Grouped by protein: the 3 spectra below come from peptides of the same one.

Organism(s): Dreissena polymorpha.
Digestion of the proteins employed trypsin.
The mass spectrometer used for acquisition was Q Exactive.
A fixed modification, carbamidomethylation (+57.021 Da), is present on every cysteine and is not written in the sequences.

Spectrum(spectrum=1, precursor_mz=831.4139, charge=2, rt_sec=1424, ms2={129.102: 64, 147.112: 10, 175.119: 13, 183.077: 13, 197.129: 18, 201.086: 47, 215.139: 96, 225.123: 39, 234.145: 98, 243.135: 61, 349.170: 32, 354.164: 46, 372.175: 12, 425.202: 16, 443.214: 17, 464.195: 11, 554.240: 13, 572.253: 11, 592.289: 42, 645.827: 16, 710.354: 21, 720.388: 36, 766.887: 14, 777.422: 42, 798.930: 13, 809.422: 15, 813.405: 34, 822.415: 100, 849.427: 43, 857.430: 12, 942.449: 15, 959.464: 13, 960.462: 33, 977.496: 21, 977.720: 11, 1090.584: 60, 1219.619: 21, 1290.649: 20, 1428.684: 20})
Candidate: ELEAELQEKKDDSK
Estimated probability: 99%
Ion assignments:
- y1, 147.11
- y2, 234.15
- y3, 349.17
- y4, 464.20
- y5, 592.29
- y6, 720.39
- y7, 849.43
- y8, 977.50
- y9, 1090.58
- y10, 1219.62
- y11, 1290.65
- y11^2, 645.83
- y12^2, 710.35
- y13^2, 766.89
- b2, 243.14
- b3, 372.18
- b4, 443.21
- b5, 572.25
- b7, 813.41
- b8, 942.45
- b12, 1428.68
- y1-H2O, 129.10
- y8-H2O, 959.46
- y8-NH3, 960.46
- b2-H2O, 225.12
- b3-H2O, 354.16
- b4-H2O, 425.20
- b5-H2O, 554.24
- a2, 215.14
- precursor-H2O^2, 822.42
- int. EA-H2O, 183.08
- int. EA, 201.09

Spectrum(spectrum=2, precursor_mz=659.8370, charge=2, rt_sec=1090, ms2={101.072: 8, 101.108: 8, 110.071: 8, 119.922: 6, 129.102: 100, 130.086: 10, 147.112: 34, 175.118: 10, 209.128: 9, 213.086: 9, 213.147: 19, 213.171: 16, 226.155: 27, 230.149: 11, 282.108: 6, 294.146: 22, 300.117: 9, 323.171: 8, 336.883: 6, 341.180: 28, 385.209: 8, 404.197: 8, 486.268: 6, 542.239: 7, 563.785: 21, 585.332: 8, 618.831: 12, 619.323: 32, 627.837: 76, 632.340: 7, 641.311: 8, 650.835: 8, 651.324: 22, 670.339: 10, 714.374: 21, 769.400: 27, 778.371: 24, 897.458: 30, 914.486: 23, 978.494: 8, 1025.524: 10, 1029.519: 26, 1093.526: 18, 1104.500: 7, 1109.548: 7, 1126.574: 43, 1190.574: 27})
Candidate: KPDSIEVQQM[Oxidation]K
Estimated probability: 99%
Ion assignments:
- y1, 147.11
- y2, 294.15
- y6, 778.37
- y8, 978.49
- y9, 1093.53
- y10, 1190.57
- b2, 226.16
- b3, 341.18
- b6, 670.34
- b7, 769.40
- b7^2, 385.21
- b8, 897.46
- b9, 1025.52
- y1-H2O, 129.10
- y1-NH3, 130.09
- y2-CH4SO, 230.15
- y3-H2O, 404.20
- y4-CH4SO, 486.27
- y5-CH4SO, 585.33
- y6-CH4SO, 714.37
- y8-CH4SO, 914.49
- y9-CH4SO, 1029.52
- y10-CH4SO, 1126.57
- b2-NH3, 209.13
- b3-H2O, 323.17
- a1, 101.11
- precursor-CH4SO^2, 627.84
- precursor-H2O^2, 650.84
- precursor-NH3^2, 651.32
- int. PDS-H2O, 282.11
- int. PDS, 300.12
- int. PDSIEV, 641.31
- immonium Q, 101.07

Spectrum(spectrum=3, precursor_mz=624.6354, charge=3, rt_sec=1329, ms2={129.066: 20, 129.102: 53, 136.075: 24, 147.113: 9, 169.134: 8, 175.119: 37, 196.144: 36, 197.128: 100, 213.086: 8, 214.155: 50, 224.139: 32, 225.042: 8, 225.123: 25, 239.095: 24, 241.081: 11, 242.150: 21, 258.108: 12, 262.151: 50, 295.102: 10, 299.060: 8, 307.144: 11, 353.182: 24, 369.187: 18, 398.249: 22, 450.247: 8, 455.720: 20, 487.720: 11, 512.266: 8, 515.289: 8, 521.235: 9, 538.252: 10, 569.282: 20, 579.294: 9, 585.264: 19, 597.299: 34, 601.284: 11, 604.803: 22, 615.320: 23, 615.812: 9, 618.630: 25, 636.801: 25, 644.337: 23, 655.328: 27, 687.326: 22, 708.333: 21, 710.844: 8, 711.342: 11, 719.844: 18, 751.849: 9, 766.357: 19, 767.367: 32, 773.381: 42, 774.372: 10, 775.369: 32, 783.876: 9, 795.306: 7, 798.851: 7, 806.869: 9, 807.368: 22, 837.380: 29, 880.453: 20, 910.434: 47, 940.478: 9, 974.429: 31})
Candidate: QLQETANLHEEEKM[Oxidation]R
Estimated probability: 99%
Ion assignments:
- y1, 175.12
- y3, 450.25
- y4, 579.29
- y5, 708.33
- y6, 837.38
- y7, 974.43
- y7^2, 487.72
- y9^2, 601.28
- y10^2, 636.80
- y11^2, 687.33
- y12^2, 751.85
- b2, 242.15
- y4-CH4SO, 515.29
- y5-CH4SO, 644.34
- y6-CH4SO, 773.38
- y7-CH4SO, 910.43
- y7-CH4SO^2, 455.72
- y9-CH4SO^2, 569.28
- y10-CH4SO^2, 604.80
- y11-CH4SO^2, 655.33
- y12-CH4SO^2, 719.84
- y13-H2O^2, 806.87
- y13-NH3^2, 807.37
- b2-H2O, 224.14
- b2-NH3, 225.12
- b3-NH3, 353.18
- b7-H2O, 767.37
- b8-H2O, 880.45
- a2, 214.16
- precursor-H2O^3, 618.63

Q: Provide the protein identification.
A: FERM domain-containing protein (DPMN_055454, A0A9D4CQT9).

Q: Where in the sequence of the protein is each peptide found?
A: KPDSIEVQQMK (296-306), QLQETANLHEEEKMR (395-409), ELEAELQEKKDDSK (513-526).

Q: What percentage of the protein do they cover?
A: 40 of 566 residues; coverage 7%.